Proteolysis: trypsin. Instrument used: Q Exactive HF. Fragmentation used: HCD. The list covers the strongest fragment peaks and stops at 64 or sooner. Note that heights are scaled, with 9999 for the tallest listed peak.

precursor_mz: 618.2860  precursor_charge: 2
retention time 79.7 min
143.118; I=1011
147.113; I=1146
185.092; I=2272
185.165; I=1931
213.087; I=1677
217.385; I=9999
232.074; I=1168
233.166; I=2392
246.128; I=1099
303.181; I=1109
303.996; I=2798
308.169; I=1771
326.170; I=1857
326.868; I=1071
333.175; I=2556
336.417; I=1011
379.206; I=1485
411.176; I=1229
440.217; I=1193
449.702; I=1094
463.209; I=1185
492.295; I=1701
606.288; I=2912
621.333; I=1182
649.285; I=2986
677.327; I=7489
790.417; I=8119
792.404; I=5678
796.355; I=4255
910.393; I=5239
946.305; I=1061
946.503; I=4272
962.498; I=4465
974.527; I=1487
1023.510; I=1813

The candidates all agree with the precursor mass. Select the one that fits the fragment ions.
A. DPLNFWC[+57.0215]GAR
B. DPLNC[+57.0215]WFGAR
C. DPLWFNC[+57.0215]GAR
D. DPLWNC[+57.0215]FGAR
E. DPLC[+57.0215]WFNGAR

DPLNFWC[+57.0215]GAR, labeled A.

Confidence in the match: confident, 99%
Peak annotations: a2 (185.092) | b2 (213.087) | y3 (303.181) | b3 (326.170) | b4 (440.217) | y4 (463.209) | y5 (649.285) | y6 (796.355) | y7 (910.393)
Probably mixed in: VAHALENGLGVIAC[+57.0215]IGEK (3+, m/z 617.66): y1 (147.113) | b3 (308.169) | y3 (333.175) | b4 (379.206) | b5 (492.295) | y5 (606.288) | b6 (621.333) | y6 (677.327) | y7 (790.417) | b8 (792.404) | y9 (946.503)